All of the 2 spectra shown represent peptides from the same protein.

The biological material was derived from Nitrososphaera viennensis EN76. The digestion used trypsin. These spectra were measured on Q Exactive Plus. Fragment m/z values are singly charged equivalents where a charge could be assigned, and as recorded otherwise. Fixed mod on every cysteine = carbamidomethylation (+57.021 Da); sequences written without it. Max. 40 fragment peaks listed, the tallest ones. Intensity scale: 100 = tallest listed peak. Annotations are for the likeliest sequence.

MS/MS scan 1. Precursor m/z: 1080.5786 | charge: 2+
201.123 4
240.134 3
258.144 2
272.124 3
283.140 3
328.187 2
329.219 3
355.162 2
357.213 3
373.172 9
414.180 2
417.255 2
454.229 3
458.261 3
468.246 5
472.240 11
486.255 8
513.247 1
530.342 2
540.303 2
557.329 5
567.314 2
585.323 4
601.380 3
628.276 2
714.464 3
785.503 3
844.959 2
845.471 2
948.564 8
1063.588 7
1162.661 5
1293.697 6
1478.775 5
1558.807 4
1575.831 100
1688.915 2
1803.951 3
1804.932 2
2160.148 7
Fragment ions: 417.26 (y3), 530.34 (y4), 601.38 (y5), 714.46 (y6), 785.50 (y7), 948.56 (y8), 1063.59 (y9), 1162.66 (y10), 1293.70 (y11), 1478.78 (y13), 1575.83 (y14), 1688.92 (y15), 844.96 (y15^2), 1803.95 (y16), 201.12 (b2), 258.14 (b3), 357.21 (b4), 472.24 (b5), 585.32 (b6), 1558.81 (y14-NH3), 240.13 (b3-H2O), 454.23 (b5-H2O), 567.31 (b6-H2O), 329.22 (a4), 557.33 (a6), 2160.15 (p), 272.12 (internal GVD), 283.14 (internal PGQ), 328.19 (internal VDI), 373.17 (internal TGVD), 414.18 (internal PGQM), 513.25 (internal PGQMV), 628.28 (internal PGQMVD)
Peptide call: VTGVDIPGQMVDYALALNKR
Estimated probability: 99%
Could also be: none found

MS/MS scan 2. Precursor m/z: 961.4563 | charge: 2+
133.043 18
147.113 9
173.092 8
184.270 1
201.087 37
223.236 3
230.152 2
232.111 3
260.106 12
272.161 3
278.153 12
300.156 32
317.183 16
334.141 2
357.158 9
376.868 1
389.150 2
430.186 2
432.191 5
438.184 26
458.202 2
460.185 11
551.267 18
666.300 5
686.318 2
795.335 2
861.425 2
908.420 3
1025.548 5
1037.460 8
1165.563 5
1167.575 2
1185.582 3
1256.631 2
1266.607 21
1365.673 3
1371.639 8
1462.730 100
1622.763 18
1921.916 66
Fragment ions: 147.11 (y1), 278.15 (y2), 438.18 (y3), 551.27 (y4), 666.30 (y5), 795.34 (y6), 908.42 (y7), 1037.46 (y8), 1165.56 (y9), 1266.61 (y10), 1365.67 (y11), 1462.73 (y12), 1622.76 (y13), 861.43 (y14^2), 201.09 (b2), 300.16 (b3), 460.19 (b4), 1256.63 (b11), 1371.64 (b12), 686.32 (b12^2), 173.09 (a2), 272.16 (a3), 432.19 (a4), 1921.92 (p), 230.15 (internal TK), 232.11 (internal VC-CO), 260.11 (internal VC), 357.16 (internal VCP), 389.15 (internal EVC), 133.04 (C(cam) immonium)
Peptide call: AEVCPVTKELEDICMK
Estimated probability: 99%
Could also be: none found

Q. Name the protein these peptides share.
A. Alpha-aminoadipate lysW ligase LysX (lysX1, A0A060HMP5).

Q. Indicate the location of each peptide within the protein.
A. AEVCPVTKELEDICMK (219-234), VTGVDIPGQMVDYALALNKR (273-292).

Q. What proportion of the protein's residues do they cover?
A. 36 of 292 amino acid residues (12%).